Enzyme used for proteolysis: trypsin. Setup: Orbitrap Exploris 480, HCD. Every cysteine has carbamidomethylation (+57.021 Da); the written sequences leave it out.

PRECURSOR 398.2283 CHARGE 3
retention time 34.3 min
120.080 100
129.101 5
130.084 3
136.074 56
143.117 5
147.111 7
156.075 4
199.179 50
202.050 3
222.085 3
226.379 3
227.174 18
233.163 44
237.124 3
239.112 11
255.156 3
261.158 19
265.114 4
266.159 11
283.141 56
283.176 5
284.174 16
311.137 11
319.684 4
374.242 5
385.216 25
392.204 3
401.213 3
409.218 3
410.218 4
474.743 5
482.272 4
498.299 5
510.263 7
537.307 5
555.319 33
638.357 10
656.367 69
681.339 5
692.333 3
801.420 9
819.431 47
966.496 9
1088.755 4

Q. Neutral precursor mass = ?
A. 1191.663 Da, from (m/z − 1.00728) × 3.

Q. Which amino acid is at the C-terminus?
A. Lysine, K.

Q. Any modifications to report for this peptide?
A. Negative.

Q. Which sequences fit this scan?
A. ILFYTGITHK (0.99)

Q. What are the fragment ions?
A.
- y_1, 147.11
- y_3, 385.22
- y_4, 498.30
- y_5, 555.32
- y_6, 656.37
- y_7, 819.43
- y_7(2+), 410.22
- y_8, 966.50
- b_2, 227.17
- b_3, 374.24
- b_4, 537.31
- b_5, 638.36
- y_1-H2O, 129.10
- y_1-NH3, 130.08
- y_2-H2O, 266.16
- y_6-H2O(2+), 319.68
- y_7-H2O, 801.42
- y_7-H2O(2+), 401.21
- y_8-H2O(2+), 474.74
- a_2, 199.18
- LF-CO internal, 233.16
- YT-CO internal, 237.12
- TH internal, 239.11
- LF internal, 261.16
- YT internal, 265.11
- FY-CO internal, 283.14
- FY internal, 311.14
- GITH internal, 409.22
- imm. F, 120.08
- imm. Y, 136.07

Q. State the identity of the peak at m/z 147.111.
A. mz=147.111; ion=y_1; description=the last residue (K), charge 1+

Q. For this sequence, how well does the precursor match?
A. Using the theoretical m/z of 398.2290, one obtains an error of -1.8 ppm.

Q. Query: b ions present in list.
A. b2, b3, b4 and b5.

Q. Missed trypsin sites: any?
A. None were missed.